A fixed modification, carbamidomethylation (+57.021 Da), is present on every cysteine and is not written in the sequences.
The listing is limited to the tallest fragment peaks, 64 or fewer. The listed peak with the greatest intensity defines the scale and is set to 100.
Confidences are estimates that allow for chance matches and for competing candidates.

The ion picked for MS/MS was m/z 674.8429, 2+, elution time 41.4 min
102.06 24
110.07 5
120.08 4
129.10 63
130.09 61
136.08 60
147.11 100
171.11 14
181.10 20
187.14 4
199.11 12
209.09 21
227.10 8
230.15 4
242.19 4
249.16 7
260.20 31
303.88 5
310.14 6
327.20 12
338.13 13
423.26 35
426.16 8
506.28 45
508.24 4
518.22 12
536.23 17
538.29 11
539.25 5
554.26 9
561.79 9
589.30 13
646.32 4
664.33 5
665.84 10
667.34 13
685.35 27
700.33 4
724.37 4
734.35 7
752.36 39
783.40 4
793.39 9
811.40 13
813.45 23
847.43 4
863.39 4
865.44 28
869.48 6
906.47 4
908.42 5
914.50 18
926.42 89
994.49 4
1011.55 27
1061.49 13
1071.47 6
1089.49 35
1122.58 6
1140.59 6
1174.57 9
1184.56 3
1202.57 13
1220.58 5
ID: [-17.0265]-QPEPTKFDYLK, probability 99%
Modifications: cyclisation to pyroglutamate on the N-terminus
Calculated monoisotopic mass: 1347.6711 Da
Precursor mass error: +0.1 ppm
Backbone bonds with an ion: 9 of 10
Protein: Arginine-hydroxylase NDUFAF5, mitochondrial (NDUFAF5, Q5TEU4)
Measured neutral mass: 1347.671 Da
Annotated peaks: 147.11 y1, 926.42 b8, 129.10 y1-H2O, 130.09 y1-NH3, 136.08 Y immonium, 506.28 y8²⁺, 752.36 int PTKFDY, 423.26 y3, 1089.49 b9, 260.20 y2, 685.35 y5, 1011.55 y8, 102.06 E immonium, 813.45 y6, 209.09 b2, 181.10 a2, 914.50 y7, 536.23 b5, 171.11 int PT-CO, 589.30 int PTKFD, 338.13 b3, 1202.57 b10, 1061.49 a9, 811.40 b7, 667.34 y5-H2O, 518.22 b5-H2O, 327.20 int PTK, 199.11 int PT, 538.29 y4, 665.84 precursor-H2O²⁺, 793.39 b7-H2O, 561.79 y9-H2O²⁺, 554.26 int KFDY, 1174.57 a10, 426.16 int FDY, 227.10 int PE, 1140.59 y9, 1071.47 b9-H2O, 310.14 a3, 1122.58 y9-H2O, 664.33 b6, 908.42 b8-H2O, 539.25 int FDYL, 242.19 y2-H2O, 120.08 F immonium, 508.24 a5, 230.15 int TK, 783.40 a7, 646.32 b6-H2O, 1184.56 b10-H2O

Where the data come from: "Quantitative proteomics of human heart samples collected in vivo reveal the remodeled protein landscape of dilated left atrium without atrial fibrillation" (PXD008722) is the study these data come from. Sampled organism(s): Homo sapiens. Conditions of this sample: material: right atrium biopsy; clinical group: mitral valve regurgitation; fraction: 11. The digestion used trypsin. Fragment spectra were generated by HCD and measured on Q Exactive.